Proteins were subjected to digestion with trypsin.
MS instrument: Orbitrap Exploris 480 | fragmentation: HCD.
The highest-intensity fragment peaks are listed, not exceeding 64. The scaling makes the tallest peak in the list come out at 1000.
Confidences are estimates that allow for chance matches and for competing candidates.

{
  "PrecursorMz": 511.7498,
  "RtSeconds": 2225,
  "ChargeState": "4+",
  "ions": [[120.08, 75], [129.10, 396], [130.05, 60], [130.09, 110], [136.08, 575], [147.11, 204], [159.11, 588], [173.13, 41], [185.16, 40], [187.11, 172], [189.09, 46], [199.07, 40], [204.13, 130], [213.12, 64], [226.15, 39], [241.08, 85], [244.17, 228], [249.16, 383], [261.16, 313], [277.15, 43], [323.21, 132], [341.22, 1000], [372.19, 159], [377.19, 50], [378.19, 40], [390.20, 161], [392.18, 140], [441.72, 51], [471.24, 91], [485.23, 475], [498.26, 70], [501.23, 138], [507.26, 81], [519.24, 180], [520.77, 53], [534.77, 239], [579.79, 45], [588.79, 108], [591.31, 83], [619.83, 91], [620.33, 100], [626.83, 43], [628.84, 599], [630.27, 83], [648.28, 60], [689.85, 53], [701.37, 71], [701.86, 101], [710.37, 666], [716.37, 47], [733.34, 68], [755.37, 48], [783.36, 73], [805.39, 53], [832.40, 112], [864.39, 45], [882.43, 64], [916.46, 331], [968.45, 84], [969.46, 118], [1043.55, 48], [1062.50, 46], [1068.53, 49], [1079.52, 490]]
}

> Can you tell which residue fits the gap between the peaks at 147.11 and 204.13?
gap=57.02; residue=glycine (G); residue mass=57.02

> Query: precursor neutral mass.
The neutral mass is 2042.970 Da, from (m/z − 1.00728) × 4.

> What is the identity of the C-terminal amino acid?
The residue is lysine (K).

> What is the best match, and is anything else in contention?
SVSTDKDVHVIAGSEEEGGK [near certain]

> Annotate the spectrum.
341.22 = internal VIAG | 159.11 = a_2 | 485.23 = b_9(2+) | 129.10 = y_1-H2O | 261.16 = y_3 | 534.77 = b_10(2+) | 147.11 = y_1 | 519.24 = y_5 | 187.11 = b_2 | 390.20 = y_4 | 372.19 = y_4-H2O | 501.23 = y_5-H2O | 204.13 = y_2 | 969.46 = b_9 | 832.40 = b_8 | 130.09 = y_1-NH3 | 630.27 = y_6-H2O | 591.31 = b_11(2+) | 733.34 = b_7 | 648.28 = y_6 | 689.85 = b_14-H2O(2+) | 1068.53 = b_10 | 626.83 = b_12(2+)

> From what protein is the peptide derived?
Uncharacterized protein (AXG93_163s1270, A0A176VCA7), residues 344 to 363.

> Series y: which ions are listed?
y1, y2, y3, y4, y5 and y6.

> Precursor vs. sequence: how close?
That is an error of -2.7 ppm, since the calculated m/z is 511.7512.

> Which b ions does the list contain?
b2, b7, b8, b9, b10, b11 and b12.